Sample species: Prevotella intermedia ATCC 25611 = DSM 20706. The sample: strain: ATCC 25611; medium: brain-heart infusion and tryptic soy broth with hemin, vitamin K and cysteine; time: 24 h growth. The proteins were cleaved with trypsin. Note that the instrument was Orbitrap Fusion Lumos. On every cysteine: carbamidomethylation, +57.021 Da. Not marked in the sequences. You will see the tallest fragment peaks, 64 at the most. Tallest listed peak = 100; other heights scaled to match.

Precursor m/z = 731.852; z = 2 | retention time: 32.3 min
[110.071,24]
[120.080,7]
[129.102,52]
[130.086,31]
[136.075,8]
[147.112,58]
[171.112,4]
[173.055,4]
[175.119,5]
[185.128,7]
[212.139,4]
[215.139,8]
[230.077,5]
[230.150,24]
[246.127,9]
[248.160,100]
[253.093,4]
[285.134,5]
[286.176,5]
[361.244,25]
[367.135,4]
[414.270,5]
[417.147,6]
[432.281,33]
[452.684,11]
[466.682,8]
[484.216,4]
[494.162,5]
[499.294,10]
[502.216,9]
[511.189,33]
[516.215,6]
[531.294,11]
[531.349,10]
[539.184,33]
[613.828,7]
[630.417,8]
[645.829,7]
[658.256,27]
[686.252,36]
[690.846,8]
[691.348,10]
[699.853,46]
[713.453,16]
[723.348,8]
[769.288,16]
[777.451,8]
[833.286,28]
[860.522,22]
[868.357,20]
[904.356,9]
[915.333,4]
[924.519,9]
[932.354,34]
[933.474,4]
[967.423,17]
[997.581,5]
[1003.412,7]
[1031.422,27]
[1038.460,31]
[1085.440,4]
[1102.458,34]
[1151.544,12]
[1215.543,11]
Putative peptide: GDNDHFM[Oxidation]VVALTK
Confidence: confident, 99%
Bonds covered: 10 of 12 | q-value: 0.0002 | Precursor neutral mass: 1461.689 Da | Termini: one end was not made by the enzyme | Order not fixed by the main ion series: G1-D2, N3-D4
Annotated peaks: 248.160 [y2+] | 147.112 [y1+] | 129.102 [y1-H2O+] | 699.853 [p-CH4SO++] | 686.252 [b6+] | 1102.458 [b10+] | 932.354 [b8+] | 511.189 [a5+] | 539.184 [b5+] | 432.281 [y4+] | 1038.460 [b10-CH4SO+] | 130.086 [y1-NH3+] | 833.286 [b7+] | 1031.422 [b9+] | 658.256 [a6+] | 361.244 [y3+] | 230.150 [y2-H2O+] | 110.071 [imm. H] | 860.522 [y8-CH4SO+] | 868.357 [b8-CH4SO+] | 967.423 [b9-CH4SO+] | 713.453 [y7-CH4SO+] | 769.288 [b7-CH4SO+] | 1151.544 [b11-CH4SO+] | 1215.543 [b11+] | 531.294 [y9++] | 499.294 [y9-CH4SO++] | 531.349 [y5+] | 904.356 [a8+] | 924.519 [y8+] | 777.451 [y7+] | 630.417 [y6+] | 466.682 [b8++] | 215.139 [internal LT] | 185.128 [internal AL] | 120.080 [imm. F] | 613.828 [y11-CH4SO++] | 645.829 [y11++] | 417.147 [b7++] | 516.215 [b9++] | 997.581 [y9-CH4SO+] | 230.077 [internal DN] | 286.176 [internal ALT] | 414.270 [y4-H2O+] | 285.134 [internal HF] | 367.135 [internal NDH] | 253.093 [internal DH] | 171.112 [internal VA] | 173.055 [b2+] | 1085.440 [b10-NH3+] | 915.333 [b8-NH3+]